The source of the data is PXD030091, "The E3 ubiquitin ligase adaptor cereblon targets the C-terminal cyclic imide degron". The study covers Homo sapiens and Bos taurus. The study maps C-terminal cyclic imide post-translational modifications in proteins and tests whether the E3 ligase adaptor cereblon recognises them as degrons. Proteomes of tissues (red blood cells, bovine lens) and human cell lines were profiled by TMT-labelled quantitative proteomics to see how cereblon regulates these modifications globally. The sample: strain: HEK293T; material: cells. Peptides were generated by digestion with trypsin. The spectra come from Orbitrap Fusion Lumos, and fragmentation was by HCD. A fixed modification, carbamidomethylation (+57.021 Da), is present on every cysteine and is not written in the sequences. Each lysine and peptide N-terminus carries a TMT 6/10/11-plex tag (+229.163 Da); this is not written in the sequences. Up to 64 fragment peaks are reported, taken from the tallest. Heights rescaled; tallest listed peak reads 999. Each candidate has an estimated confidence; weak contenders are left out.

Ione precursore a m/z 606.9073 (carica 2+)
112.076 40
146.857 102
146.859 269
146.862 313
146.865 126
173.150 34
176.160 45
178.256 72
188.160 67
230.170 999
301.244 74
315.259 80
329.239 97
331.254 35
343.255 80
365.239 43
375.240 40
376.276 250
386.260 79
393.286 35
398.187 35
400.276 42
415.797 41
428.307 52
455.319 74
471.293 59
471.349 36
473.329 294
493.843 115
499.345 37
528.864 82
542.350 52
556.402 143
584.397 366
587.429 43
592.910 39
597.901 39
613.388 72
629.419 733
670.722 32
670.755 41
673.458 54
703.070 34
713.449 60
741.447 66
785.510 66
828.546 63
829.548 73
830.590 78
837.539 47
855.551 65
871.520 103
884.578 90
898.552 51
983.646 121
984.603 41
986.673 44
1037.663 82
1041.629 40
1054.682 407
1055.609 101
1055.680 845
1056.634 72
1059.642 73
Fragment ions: 376.276 [y1 +K], 473.329 [y2 +P], 785.510 [y5 +NVV], 884.578 [y6 +V], 329.239 [b1 +V], 428.307 [b2 +V], 542.350 [b3 +N], 837.539 [b6 +VVP], 455.319 [y2-H2O], 301.244 [a1], 597.901 [parent-H2O++], 230.170 [intact tag]
ID: VVNVVPK (0.90)
PTMs: only the fixed ones; Chemical formula: C51[13C]8H103N11[15N]2O13; Precursor error: -0.6 ppm; Explained intensity: 27%; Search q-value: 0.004; Protein's organism: Bos taurus; Measured neutral mass: 1211.800 Da; Residues the ladder does not order: none